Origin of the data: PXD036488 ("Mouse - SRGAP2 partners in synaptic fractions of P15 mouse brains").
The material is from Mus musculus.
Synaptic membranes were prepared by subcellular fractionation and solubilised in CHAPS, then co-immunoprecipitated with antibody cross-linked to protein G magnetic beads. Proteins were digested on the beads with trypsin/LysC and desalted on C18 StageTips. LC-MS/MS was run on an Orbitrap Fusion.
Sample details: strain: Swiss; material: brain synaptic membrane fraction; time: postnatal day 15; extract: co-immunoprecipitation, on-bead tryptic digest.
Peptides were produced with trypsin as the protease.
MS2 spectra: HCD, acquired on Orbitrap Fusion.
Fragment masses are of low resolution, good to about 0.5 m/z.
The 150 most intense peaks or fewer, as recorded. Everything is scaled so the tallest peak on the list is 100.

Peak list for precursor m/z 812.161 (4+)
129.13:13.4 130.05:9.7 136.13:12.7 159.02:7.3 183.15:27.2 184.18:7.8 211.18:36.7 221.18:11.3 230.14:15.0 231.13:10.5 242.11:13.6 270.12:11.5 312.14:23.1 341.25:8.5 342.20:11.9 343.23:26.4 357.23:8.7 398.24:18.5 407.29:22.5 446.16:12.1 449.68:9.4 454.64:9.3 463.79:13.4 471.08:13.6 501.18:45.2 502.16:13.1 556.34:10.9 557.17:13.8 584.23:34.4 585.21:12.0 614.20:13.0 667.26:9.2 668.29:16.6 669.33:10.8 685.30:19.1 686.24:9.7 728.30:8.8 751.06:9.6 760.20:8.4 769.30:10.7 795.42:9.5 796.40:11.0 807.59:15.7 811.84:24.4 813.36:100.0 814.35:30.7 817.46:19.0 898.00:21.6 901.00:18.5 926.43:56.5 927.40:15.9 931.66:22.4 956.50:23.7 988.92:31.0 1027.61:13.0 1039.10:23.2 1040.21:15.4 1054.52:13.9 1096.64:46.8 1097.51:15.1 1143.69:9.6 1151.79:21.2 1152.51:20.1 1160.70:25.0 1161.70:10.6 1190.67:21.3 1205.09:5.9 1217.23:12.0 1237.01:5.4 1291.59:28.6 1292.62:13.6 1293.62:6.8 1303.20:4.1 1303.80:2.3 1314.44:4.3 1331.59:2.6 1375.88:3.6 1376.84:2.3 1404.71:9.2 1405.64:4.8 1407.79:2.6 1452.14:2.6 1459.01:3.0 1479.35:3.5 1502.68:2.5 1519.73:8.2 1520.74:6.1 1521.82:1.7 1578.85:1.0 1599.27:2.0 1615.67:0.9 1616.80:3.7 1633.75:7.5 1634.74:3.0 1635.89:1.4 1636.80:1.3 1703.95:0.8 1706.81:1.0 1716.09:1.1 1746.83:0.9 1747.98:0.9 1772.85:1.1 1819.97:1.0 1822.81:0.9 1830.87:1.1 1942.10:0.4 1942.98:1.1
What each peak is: y1-H2O (129.13); imm. Y (136.13); b3 (342.20); b6++ (343.23); b7++ (407.29); b8++ (463.79); b4 (471.08); y4 (501.18); y4 isotope (502.16); b5 (584.23); y5 (614.20); b6-H2O (667.26); b6-NH3 (668.29); b6 (685.30); b6 isotope (686.24); y6 (728.30); b7-H2O (795.42); b7-NH3 (796.40); y14++ (817.46); b8 (926.43); b8 isotope (927.40); y16++ (931.66); y8 (956.50); y17++ (988.92); y9 (1027.61); y18++ (1039.10); b9 (1054.52); y19++ (1096.64); b10-NH3 (1152.51); y20++ (1160.70); y10 (1190.67); y21++ (1217.23); y11 (1291.59); y11 isotope (1292.62); y23++ (1331.59); y12 (1404.71); y12 isotope (1405.64); y13-NH3 (1502.68); y13 (1519.73); y13 isotope (1520.74); y14-NH3 (1616.80); y14 (1633.75); y14 isotope (1634.74); y15 (1746.83); y15 isotope (1747.98)
Peptide call: NAREITQIQDTNDINDITYADLNLPKEK
Reliability: confident, 99%
Chemical formula: C138H225N39O51
Theoretical neutral mass: 3244.6212 Da
Intensity explained: 53%